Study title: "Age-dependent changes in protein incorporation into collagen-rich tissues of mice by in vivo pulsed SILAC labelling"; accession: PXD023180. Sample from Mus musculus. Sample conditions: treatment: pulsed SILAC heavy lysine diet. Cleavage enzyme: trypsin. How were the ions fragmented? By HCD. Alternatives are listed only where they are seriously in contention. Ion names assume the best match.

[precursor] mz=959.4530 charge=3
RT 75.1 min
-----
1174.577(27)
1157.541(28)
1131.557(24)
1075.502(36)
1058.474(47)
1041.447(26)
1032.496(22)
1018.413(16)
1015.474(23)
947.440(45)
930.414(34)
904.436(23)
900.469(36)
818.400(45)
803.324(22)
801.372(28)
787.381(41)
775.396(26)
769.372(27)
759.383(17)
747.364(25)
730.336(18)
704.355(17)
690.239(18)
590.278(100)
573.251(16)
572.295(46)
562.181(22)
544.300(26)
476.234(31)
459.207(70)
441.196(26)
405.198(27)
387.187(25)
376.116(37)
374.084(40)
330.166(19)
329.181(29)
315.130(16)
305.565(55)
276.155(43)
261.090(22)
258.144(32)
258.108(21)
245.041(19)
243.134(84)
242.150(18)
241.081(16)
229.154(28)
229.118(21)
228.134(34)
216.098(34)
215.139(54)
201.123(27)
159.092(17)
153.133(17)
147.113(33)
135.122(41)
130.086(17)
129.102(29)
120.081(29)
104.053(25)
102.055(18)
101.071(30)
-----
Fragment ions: 147.113: y1+ +K, 276.155: y2+ +E, 405.198: y3+ +E, 476.234: y4+ +A, 590.278: y5+ +N, 747.364: y6+ +R(+0.98), 818.400: y7+ +A, 947.440: y8+ +E, 1075.502: y9+ +Q, 1174.577: y10+ +V, 243.134: b2+ +LE, 459.207: b4+ +TD, 572.295: b5+ +I, 787.381: b7+ +SQ, 900.469: b8+ +I, 129.102: y1-H2O+, 130.086: y1-NH3+, 258.144: y2-H2O+, 387.187: y3-H2O+, 573.251: y5-NH3+, 730.336: y6-NH3+, 801.372: y7-NH3+, 930.414: y8-NH3+, 1058.474: y9-NH3+, 1157.541: y10-NH3+, 441.196: b4-H2O+, 769.372: b7-H2O+, 215.139: a2+, 544.300: a5+, 759.383: a7+, 201.123: internal IS, 216.098: internal SQ, 228.134: internal VQ, 229.118: internal DI, 242.150: internal QI, 258.108: internal QE, 261.090: internal EM, 315.130: internal QGE, 329.181: internal ISQ, 330.166: internal TDI, 376.116: internal MED, 101.071: Imm-Q, 102.055: Imm-E, 104.053: Imm-M
Best candidate: LETDISQIQGEMEDIVQEAR(+0.98)NAEEK
Probability: 90%
PTMs: citrullination on R20 | Molecular formula: C118H194N32O49S | Monoisotopic mass: 2875.3393 Da | Mass error: -0.7 ppm | Intensity explained: 74% | Bonds covered: 15 of 24 | Observed mass: 2875.337 Da